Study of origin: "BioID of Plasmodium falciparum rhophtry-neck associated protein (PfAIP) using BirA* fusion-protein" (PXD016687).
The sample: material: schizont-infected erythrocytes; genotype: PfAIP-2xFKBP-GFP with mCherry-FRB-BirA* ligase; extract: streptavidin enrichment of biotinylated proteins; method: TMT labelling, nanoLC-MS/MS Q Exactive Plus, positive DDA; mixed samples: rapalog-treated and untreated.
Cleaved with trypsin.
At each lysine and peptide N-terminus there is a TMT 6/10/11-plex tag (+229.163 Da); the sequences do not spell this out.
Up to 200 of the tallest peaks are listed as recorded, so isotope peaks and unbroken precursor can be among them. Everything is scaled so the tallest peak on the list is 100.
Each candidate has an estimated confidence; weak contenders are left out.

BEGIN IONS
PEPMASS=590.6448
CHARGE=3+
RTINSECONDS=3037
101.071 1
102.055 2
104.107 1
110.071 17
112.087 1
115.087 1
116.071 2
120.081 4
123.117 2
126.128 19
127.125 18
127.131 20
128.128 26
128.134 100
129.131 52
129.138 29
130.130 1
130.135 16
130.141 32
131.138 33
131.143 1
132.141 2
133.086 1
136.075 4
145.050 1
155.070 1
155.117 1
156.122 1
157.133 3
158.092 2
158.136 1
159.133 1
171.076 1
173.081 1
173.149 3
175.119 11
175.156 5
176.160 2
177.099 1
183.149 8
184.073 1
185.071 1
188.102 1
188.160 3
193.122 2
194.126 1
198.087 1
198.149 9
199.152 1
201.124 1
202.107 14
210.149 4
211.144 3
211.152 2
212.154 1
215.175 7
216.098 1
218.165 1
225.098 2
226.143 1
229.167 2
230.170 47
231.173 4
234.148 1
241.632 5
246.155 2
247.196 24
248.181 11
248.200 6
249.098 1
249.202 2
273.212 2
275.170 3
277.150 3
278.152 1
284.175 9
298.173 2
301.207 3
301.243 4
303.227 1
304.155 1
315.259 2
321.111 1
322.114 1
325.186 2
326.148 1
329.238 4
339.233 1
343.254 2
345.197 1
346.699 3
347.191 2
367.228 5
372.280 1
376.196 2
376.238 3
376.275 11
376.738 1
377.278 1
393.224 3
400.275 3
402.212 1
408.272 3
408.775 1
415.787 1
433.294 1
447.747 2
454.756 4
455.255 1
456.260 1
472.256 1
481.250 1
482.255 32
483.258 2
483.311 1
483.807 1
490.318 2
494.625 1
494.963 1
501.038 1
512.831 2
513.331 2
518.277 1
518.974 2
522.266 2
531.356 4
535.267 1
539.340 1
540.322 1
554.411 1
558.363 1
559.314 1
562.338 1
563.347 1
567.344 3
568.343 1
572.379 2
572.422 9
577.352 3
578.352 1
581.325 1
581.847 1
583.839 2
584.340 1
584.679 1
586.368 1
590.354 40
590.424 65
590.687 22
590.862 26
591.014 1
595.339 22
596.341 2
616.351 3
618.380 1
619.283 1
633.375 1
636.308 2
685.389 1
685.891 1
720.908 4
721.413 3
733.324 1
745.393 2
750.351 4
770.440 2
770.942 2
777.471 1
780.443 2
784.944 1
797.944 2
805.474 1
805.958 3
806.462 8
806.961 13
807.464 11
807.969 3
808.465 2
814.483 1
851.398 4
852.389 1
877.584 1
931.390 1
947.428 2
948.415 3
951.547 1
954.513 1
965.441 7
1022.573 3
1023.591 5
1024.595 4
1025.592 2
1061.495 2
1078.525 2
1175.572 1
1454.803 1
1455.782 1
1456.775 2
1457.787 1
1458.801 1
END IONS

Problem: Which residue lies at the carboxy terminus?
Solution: Arginine, written R.

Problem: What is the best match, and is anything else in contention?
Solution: HDIPLNTNNEFAR
Estimated confidence: almost certain
Alternatives: nothing close

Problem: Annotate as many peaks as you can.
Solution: imm(E) = 102.06, imm(H) = 110.07, imm(R-NH3) = 112.09, imm(F) = 120.08, reporter = 126.13, reporter = 127.13, reporter = 127.13, reporter = 128.13, reporter = 128.13, reporter = 129.13, reporter = 129.14, reporter = 130.13, reporter = 130.14, reporter = 130.14, reporter = 131.14, reporter = 131.14, reporter isotope = 132.14, y1-NH3 = 158.09, y1 = 175.12, intact tag = 230.17, intact tag isotope = 231.17, b2++ = 241.63, y2 = 246.16, b3++ = 298.17, internal PLN = 325.19, a1 = 339.23, b4++ = 346.70, b1 = 367.23, y3-NH3 = 376.20, y3 = 393.22, b2 = 482.26, b2 isotope = 483.26, y4 = 522.27, a3 = 567.34, a3 isotope = 568.34, b3 = 595.34, b3 isotope = 596.34, y5-NH3 = 619.28, y5 = 636.31, y6-NH3 = 733.32, y6 = 750.35, b5 = 805.47, y7 = 851.40, y8-H2O = 947.43, y8-NH3 = 948.42, y8 = 965.44, y9-NH3 = 1061.50, y9 = 1078.53, y10 = 1175.57